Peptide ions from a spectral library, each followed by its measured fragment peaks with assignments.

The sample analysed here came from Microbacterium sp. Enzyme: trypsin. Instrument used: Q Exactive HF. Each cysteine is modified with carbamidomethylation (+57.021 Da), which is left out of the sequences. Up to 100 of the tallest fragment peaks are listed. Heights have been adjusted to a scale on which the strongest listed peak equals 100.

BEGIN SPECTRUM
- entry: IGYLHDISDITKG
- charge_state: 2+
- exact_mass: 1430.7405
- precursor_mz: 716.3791
# m/z,intensidad (%),asignación
129.102,100,
136.076,45,Imm-Y
204.135,31,y2
230.150,27,int TK
1014.486,21,b9
334.176,16,b3
985.498,15,y9
699.345,13,b6
110.072,13,Imm-H
305.182,12,y3
1127.567,12,b10
812.433,9,b7
848.434,8,y8
187.108,8,y2-NH3
681.322,8,
568.237,8,
212.139,7,int TK-H2O
584.320,7,b5
1228.618,6,b11
996.482,6,b9-H2O
1210.603,6,b11-H2O
276.018,6,
418.266,6,y4
366.177,5,int LHD
253.093,5,int HD
277.155,5,int YL
556.322,3,a5
620.326,3,y6
171.113,3,b2
859.436,2,
733.410,2,y7
764.357,2,
196.144,2,
249.160,2,int YL-CO
251.150,2,int LH
214.156,2,
229.120,2,int DI
431.176,2,int DISD
899.453,2,b8
175.119,2,
901.393,2,
197.129,2,
653.327,2,
289.158,2,
794.405,2,
186.123,2,y2-H2O
550.222,2,
223.154,1,int LH-CO
END SPECTRUM
Match confidence: 99%

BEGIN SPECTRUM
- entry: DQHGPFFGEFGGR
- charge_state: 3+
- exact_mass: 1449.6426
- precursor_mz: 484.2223
# m/z,intensidad (%),asignación
120.081,100,Imm-F
110.072,46,Imm-H
289.162,28,y3
436.233,25,y4
622.292,21,y6
175.120,15,y1
830.371,11,
225.098,7,
102.055,7,Imm-E
136.075,6,
158.093,5,y1-NH3
195.088,4,int HG
215.139,4,
682.296,4,b6
438.178,4,b4
END SPECTRUM
Match confidence: 99%

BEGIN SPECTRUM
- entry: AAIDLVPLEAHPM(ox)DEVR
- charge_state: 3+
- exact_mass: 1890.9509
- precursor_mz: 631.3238
# m/z,intensidad (%),asignación
133.043,100,
272.171,77,
229.118,77,
762.344,61,y6
371.192,56,b4
211.144,49,
185.128,47,
157.133,46,
698.345,46,y6-CH4SO
201.123,45,
300.155,41,int AID
958.515,39,
183.149,37,
143.081,36,b2
274.187,33,y2
744.388,33,
340.186,31,int PLE
548.282,29,int PLEAH
175.119,28,y1
1071.598,28,
342.200,27,int IDL
520.286,25,
411.221,23,int PLEA
136.076,22,
1309.610,22,y11
345.158,22,
1142.631,22,
1245.611,21,
514.298,20,
857.476,19,
655.813,19,
470.258,19,
899.401,18,y7
970.446,18,y8
403.232,17,y3
835.405,17,y7-CH4SO
439.258,14,
256.165,14,b3
328.189,13,int DLV
643.343,13,
478.205,13,
197.129,12,
209.103,12,
255.144,12,
185.165,12,
1036.470,12,
774.904,12,
906.445,12,y8-CH4SO
484.279,11,b5
1035.491,11,y9-CH4SO
1100.488,11,
655.314,11,y11++
907.437,11,
162.103,10,
900.415,10,
195.088,7,
1099.490,6,y9
242.149,6,
425.242,6,int DLVP
456.281,6,a5
232.075,6,
460.194,6,
705.351,6,
407.169,5,
159.113,5,
494.235,5,
338.146,5,int EAH
1451.770,5,
591.287,5,
317.163,4,
310.212,4,int LVP
628.306,4,
169.134,4,
399.226,4,
213.159,4,
450.207,4,y7++
401.212,4,
623.804,4,
751.316,4,
266.124,3,
202.156,3,
674.332,3,
648.350,3,
479.222,3,
215.047,3,
381.150,3,
147.113,3,
130.086,3,
END SPECTRUM
Match confidence: 99%

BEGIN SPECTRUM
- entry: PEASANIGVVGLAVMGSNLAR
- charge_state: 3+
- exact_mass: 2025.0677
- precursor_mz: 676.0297
# m/z,intensidad (%),asignación
617.337,100,y6
748.377,78,y7
847.446,48,y8
175.119,45,y1
918.481,34,y9
995.513,31,b11
839.424,26,b9
1088.587,22,y11
306.159,21,
740.357,20,b8
723.330,19,b8-NH3
171.113,16,int IG
143.117,15,int IG-CO
570.249,15,b6
683.333,13,b7
227.103,13,b2
298.140,13,b3
560.317,12,y5
246.156,12,y2
242.149,9,int GLA
473.284,9,y4
417.192,9,
661.371,9,
553.226,8,b6-NH3
1188.652,8,y12 iso1
978.494,8,b11-NH3
1187.655,8,y12
158.092,5,y1-NH3
359.240,5,y3
155.118,5,
203.121,4,int VM-CO
822.403,4,b9-NH3
1029.545,4,
341.218,4,int VGLA
722.344,4,b8-H2O
790.412,4,
400.193,4,
1031.570,4,y10
228.134,3,int NI
830.431,3,
259.105,3,int GSN
938.488,3,b10
548.288,3,
185.129,3,int LA
231.117,3,int VM
1028.548,3,
889.483,3,
435.207,3,
731.356,3,y7-NH3
270.179,3,int IGV
1179.636,3,b13
977.499,3,b11-H2O
829.437,3,y8-H2O
157.096,3,int GV
469.748,3,
498.257,3,
199.108,3,a2
979.484,3,
197.128,3,
525.273,3,
313.224,3,
157.133,3,int LA-CO
750.393,3,
600.318,2,
342.217,2,y3-NH3
372.190,2,int GSNL
END SPECTRUM
Match confidence: 99%

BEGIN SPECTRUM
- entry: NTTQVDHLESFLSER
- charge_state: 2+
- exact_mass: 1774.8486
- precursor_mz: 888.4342
# m/z,intensidad (%),asignación
1232.592,100,y10
175.119,73,y1
1117.557,68,y9
136.076,61,
216.098,54,b2
1331.644,36,y11
867.429,33,y7
738.376,28,y6
980.509,26,y8
879.458,22,
129.103,21,
178.944,19,
END SPECTRUM
Match confidence: 99%